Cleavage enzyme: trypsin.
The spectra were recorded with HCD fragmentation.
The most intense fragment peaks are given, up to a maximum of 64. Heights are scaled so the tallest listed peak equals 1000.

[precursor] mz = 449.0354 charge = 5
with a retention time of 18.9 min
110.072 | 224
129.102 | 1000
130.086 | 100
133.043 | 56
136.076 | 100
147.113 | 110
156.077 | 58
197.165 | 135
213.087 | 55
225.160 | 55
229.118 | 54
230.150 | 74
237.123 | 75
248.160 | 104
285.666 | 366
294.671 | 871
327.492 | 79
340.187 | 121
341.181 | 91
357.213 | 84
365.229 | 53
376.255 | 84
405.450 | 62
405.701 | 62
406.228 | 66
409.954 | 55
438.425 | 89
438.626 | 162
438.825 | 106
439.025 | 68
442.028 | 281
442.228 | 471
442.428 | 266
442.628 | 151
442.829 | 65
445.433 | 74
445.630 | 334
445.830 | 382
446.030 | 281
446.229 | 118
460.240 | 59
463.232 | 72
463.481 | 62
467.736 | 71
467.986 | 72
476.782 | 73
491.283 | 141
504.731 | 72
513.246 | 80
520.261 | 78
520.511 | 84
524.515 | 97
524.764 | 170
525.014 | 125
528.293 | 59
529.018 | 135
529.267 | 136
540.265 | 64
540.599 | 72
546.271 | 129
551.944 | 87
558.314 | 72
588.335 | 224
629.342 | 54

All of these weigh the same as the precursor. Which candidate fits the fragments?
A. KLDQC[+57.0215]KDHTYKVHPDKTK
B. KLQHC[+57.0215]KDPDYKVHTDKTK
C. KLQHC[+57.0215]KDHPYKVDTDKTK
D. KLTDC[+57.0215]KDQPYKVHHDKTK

Option A. Number of matched b and y ions: 12 for A, 4 for B, 4 for C and 4 for D.

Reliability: secure, 99%
What each peak is:
mz,ion
147.11,y1
248.16,y2
376.26,y3
491.28,y4
588.34,y5
294.67,y5++
476.78,y8++
558.31,y9++
406.23,y10+++
357.21,b3
513.25,b8++
551.94,b13+++
129.10,y1-H2O
130.09,y1-NH3
230.15,y2-H2O
285.67,y5-H2O++
225.16,b2-NH3
340.19,b3-NH3
504.73,b8-NH3++
445.43,parent-H2O^5
445.63,parent-NH3^5
341.18,internal PDK
365.23,internal KVH
442.23,internal PDKT
528.29,internal YKVH
110.07,imm(H)
133.04,imm(C(cam))
136.08,imm(Y)
445.83,parent-NH3^5 isotope
446.03,parent-NH3^5 2nd isotope
446.23,parent-NH3^5 3rd isotope